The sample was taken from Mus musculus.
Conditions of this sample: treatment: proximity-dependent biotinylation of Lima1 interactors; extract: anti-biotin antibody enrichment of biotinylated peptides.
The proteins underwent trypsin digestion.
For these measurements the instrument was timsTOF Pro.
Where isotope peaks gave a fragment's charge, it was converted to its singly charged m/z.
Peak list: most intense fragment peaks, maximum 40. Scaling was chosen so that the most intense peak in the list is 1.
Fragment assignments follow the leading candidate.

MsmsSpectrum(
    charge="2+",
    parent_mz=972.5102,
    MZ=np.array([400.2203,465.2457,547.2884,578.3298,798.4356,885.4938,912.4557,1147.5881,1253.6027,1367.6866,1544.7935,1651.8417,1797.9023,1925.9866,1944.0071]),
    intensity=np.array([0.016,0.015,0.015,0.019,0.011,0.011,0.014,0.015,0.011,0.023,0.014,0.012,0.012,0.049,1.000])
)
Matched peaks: 465.2457 (y4), 578.3298 (y5), 885.4938 (y8), 1147.5881 (y10), 1544.7935 (y13), 400.2203 (b4), 547.2884 (b5), 912.4557 (b8), 1253.6027 (b11), 1797.9023 (b16), 1944.0071 (precursor)
Candidates:
  TGQLFHIDFGHILGNFK (0.90)
Modifications: none
Elemental formula: C92H134N24O23
Mass error: +0.2 ppm
Explained intensity: 92%
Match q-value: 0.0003
Protein match: Phosphatidylinositol 4,5-bisphosphate 3-kinase catalytic subunit beta isoform (Pik3cb, Q8BTI9)
Residues: 924-940
Precursor neutral mass: 1943.006 Da
Order not fixed by the main ion series: T1-L4, H6-I7, G10-H11, G14-F16